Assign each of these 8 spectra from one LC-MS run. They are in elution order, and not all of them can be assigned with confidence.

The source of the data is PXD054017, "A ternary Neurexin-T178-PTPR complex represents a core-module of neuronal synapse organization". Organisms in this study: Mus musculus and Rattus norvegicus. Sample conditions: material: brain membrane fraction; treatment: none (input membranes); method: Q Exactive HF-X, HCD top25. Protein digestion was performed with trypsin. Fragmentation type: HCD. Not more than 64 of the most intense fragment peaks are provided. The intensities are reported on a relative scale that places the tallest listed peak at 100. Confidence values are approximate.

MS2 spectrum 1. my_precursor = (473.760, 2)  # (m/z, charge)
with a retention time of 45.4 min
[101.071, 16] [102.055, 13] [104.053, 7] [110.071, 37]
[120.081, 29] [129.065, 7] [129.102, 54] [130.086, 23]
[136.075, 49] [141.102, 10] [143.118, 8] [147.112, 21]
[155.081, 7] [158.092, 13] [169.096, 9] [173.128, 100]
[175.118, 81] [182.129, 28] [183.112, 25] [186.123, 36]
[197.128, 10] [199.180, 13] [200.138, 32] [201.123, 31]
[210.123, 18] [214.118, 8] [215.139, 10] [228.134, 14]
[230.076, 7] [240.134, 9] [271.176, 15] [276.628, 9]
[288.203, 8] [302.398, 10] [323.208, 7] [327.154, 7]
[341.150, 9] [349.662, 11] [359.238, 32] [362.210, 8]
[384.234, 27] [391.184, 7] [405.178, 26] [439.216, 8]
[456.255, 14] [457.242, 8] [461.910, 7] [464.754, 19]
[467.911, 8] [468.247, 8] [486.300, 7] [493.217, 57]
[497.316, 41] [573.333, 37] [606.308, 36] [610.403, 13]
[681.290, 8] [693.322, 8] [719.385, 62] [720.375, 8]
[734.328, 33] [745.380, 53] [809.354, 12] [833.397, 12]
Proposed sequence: QVLLSGC(pam)R (70%)
Identified fragments: 101.071 (a1) | 158.092 (y1-NH3) | 175.118 (y1) | 200.138 (a2) | 210.123 (b2-H2O) | 228.134 (b2) | 323.208 (b3-H2O) | 464.754 (parent-H2O^2) | 493.217 (y4) | 719.385 (y6)

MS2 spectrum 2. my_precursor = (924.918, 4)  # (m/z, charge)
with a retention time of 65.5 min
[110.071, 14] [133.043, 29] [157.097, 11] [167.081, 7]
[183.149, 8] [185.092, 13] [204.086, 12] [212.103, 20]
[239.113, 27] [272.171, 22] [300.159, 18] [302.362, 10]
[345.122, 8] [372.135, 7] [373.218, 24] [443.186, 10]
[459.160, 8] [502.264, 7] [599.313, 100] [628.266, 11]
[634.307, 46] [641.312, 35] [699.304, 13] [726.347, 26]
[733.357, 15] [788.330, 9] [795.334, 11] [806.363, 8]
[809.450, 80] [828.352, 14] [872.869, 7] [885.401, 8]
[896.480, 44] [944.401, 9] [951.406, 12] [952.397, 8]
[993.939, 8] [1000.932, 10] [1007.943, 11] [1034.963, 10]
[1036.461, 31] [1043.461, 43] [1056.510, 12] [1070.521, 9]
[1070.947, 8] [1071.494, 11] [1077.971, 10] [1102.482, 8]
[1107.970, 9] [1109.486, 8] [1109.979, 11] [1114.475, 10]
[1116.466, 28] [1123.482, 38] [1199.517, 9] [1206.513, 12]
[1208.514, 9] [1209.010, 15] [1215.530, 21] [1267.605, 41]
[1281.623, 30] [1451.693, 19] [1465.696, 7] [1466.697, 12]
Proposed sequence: HTSSSGAAEGASC(cam)SE(me)RPAGSLAC(cam)PSPNC(cam)SPLPETPR (30%); or HTSSSGAAEGASC(cam)SER(me)PAGSLAC(cam)PSPNC(cam)SPLPETPR (25%); or HTSSSGAAE(me)GASC(cam)SERPAGSLAC(cam)PSPNC(cam)SPLPETPR (5%)
Identified fragments for the first candidate: 110.071 (immonium H) | 133.043 (immonium C(cam)) | 157.097 (PS-CO internal) | 167.081 (PS-H2O internal) | 185.092 (PS internal) | 212.103 (PN internal) | 239.113 (b2) | 272.171 (y2) | 300.159 (y5^2) | 345.122 (C(cam)PS internal) | 372.135 (PNC(cam) internal) | 373.218 (y3) | 443.186 (b10^2) | 459.160 (SPNC(cam) internal) | 502.264 (y4) | 599.313 (y5) | 628.266 (b7) | 634.307 (y11^2) | 699.304 (b8) | 726.347 (y13^2) | 795.334 (b16^2) | 806.363 (y14^2) | 809.450 (y7) | 828.352 (b9) | 896.480 (y8) | 951.406 (b20^2) | 1007.943 (b21^2) | 1056.510 (y9) | 1114.475 (b23-H2O^2) | 1123.482 (b23^2) | 1206.513 (b25-H2O^2) | 1215.530 (b25^2) | 1267.605 (y11) | 1451.693 (y13)

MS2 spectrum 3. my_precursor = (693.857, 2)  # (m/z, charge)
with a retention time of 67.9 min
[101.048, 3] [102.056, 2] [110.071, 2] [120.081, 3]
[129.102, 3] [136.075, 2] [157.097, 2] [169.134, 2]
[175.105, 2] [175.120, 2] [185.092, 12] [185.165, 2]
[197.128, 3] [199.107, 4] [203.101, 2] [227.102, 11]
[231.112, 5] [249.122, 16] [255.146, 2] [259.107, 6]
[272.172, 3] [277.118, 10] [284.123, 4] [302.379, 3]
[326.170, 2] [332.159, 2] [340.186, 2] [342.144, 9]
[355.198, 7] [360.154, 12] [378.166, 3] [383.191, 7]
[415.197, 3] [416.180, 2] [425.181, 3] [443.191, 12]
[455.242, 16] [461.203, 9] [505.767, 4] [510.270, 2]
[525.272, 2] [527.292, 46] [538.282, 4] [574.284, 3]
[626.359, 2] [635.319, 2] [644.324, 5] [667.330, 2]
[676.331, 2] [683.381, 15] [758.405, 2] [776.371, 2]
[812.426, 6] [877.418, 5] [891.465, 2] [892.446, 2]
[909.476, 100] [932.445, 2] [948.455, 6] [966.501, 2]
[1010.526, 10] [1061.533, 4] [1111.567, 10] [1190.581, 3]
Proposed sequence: VPELATC(pam)QELGR (35%)
Identified fragments: 102.056 (immonium E) | 169.134 (a2) | 175.120 (y1) | 197.128 (b2) | 326.170 (b3) | 635.319 (y11-H2O^2) | 644.324 (y11^2) | 776.371 (y6) | 877.418 (y7) | 948.455 (y8) | 1061.533 (y9) | 1190.581 (y10)

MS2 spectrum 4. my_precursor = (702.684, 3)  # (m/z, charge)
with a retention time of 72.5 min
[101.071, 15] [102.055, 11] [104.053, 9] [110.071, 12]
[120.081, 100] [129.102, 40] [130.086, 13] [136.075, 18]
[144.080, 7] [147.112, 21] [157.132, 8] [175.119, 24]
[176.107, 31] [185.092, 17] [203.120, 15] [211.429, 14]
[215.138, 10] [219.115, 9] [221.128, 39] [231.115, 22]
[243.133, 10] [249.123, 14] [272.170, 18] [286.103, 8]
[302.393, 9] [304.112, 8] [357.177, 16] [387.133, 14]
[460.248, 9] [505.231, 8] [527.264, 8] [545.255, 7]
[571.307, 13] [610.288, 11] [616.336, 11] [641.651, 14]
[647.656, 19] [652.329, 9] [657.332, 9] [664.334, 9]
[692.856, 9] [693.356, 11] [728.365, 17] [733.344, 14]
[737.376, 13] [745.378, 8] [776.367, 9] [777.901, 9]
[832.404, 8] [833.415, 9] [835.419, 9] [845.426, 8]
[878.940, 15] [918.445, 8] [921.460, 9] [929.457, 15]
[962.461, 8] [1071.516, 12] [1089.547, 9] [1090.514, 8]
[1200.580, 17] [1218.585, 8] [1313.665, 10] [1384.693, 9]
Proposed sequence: not identified

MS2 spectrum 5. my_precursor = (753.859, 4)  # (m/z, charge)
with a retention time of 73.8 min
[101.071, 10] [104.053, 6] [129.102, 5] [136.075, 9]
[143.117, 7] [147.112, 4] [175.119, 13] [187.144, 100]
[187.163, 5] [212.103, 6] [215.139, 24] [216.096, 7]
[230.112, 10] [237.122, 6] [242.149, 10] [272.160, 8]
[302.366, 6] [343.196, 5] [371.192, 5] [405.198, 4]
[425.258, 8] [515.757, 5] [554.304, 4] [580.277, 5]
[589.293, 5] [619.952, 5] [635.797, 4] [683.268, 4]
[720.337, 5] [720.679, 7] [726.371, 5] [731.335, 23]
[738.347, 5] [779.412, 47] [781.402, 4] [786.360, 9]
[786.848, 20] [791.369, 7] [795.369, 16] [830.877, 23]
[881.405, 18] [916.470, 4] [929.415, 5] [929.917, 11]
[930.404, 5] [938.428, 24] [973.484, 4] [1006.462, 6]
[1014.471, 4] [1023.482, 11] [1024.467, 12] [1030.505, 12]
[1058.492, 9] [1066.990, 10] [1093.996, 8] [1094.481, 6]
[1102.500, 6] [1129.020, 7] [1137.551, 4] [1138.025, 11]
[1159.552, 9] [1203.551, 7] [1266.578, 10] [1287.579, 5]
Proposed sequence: TIGATYMAASGLNTAQC(pam)QEGGHPQEHLR (75%)
Identified fragments: 101.071 (immonium Q) | 104.053 (immonium M) | 136.075 (immonium Y) | 175.119 (y1) | 187.144 (a2) | 212.103 (GAT-H2O internal) | 215.139 (b2) | 216.096 (NT internal) | 230.112 (GAT internal) | 242.149 (IGA internal) | 272.160 (b3) | 343.196 (b4) | 425.258 (y3) | 515.757 (y9^2) | 554.304 (y4) | 580.277 (y10^2) | 589.293 (b6-H2O) | 635.797 (y11-NH3^2) | 720.337 (b7-H2O) | 731.335 (y12^2) | 738.347 (b7) | 779.412 (y6) | 786.360 (y13-H2O^2) | 786.848 (y13-NH3^2) | 791.369 (b8-H2O) | 795.369 (y13^2) | 830.877 (y14^2) | 881.405 (y15^2) | 916.470 (y7) | 929.415 (y16-H2O^2) | 929.917 (y16-NH3^2) | 930.404 (y16-NH3^2+i) | 938.428 (y16^2) | 973.484 (y8) | 1006.462 (b11-H2O) | 1014.471 (y18-H2O^2) | 1023.482 (y18^2) | 1024.467 (b11) | 1030.505 (y9) | 1058.492 (y19-NH3^2) | 1066.990 (y19^2) | 1093.996 (y20-NH3^2) | 1094.481 (y20-NH3^2+i) | 1102.500 (y20^2) | 1129.020 (y21-H2O^2) | 1137.551 (b12) | 1138.025 (y21^2) | 1159.552 (y10) | 1203.551 (y22^2)

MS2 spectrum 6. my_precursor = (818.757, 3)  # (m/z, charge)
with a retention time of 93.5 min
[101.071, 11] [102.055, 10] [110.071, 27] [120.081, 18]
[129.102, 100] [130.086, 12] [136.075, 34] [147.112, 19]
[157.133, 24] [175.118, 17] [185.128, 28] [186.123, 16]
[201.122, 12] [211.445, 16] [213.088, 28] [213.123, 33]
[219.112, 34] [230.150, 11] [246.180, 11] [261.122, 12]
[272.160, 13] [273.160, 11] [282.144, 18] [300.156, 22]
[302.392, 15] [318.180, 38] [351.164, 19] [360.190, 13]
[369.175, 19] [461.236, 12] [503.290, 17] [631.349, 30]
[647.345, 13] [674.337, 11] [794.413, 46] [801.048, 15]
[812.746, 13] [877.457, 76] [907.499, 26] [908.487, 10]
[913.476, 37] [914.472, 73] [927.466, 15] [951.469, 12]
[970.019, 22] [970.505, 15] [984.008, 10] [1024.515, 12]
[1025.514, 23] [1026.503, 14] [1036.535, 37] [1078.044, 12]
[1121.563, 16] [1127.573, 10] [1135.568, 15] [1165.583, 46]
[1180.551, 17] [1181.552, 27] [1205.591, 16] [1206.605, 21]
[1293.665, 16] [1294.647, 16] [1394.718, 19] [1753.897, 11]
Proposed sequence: unknown

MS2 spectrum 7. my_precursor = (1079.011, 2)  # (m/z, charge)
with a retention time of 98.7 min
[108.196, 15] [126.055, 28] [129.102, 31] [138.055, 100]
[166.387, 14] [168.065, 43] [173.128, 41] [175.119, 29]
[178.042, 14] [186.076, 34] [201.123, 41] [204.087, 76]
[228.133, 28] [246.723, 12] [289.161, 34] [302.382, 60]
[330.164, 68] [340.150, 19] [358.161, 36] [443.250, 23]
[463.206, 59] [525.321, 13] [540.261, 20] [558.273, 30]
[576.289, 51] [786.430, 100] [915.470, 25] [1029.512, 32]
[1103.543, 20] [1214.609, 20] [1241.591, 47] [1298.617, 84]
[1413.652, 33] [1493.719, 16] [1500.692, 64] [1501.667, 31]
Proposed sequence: SIELDVSDGPDNEPILC(pam)NR (90%)
Modified residues: propionamide on C17
Identified fragments: 173.128 (a2) | 175.119 (y1) | 201.123 (b2) | 289.161 (y2) | 330.164 (b3) | 340.150 (ELD-H2O internal) | 358.161 (ELD internal) | 443.250 (b4) | 463.206 (y3) | 540.261 (b5-H2O) | 558.273 (b5) | 576.289 (y4) | 786.430 (y6) | 915.470 (y7) | 1029.512 (y8) | 1241.591 (y10) | 1298.617 (y11) | 1413.652 (y12) | 1500.692 (y13)

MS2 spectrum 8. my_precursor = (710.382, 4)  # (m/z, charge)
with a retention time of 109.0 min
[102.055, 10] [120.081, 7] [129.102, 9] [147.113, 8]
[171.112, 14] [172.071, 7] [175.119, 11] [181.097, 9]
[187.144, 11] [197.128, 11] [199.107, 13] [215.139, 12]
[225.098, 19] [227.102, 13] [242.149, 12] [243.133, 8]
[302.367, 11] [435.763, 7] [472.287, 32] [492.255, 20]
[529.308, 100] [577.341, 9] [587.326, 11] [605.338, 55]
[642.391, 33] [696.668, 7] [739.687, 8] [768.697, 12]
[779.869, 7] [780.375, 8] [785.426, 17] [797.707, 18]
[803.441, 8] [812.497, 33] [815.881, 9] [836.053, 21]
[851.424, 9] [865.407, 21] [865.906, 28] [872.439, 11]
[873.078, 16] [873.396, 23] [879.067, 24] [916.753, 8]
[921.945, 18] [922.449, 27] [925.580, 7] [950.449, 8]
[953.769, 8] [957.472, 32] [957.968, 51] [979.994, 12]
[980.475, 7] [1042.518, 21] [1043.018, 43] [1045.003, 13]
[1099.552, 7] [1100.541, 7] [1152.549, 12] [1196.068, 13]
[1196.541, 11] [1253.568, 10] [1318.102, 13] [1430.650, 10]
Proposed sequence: GNPE(me)PSVHC(cam)ARPEGGAVLALGLLGPVTR (15%); or GNPEPSVHC(cam)ARPE(me)GGAVLALGLLGPVTR (15%); or GNPEPSVHC(cam)AR(me)PEGGAVLALGLLGPVTR (10%)
Identified fragments for the first candidate: 102.055 (immonium E) | 172.071 (b2) | 175.119 (y1) | 242.149 (ALG internal) | 472.287 (y4) | 529.308 (y5) | 642.391 (y6) | 812.497 (y8) | 865.407 (b17^2) | 865.906 (b17^2+i) | 921.945 (b18^2) | 922.449 (b18^2+i) | 925.580 (y9) | 957.472 (b19^2) | 957.968 (b19^2+i) | 1042.518 (b21^2) | 1043.018 (b21^2+i)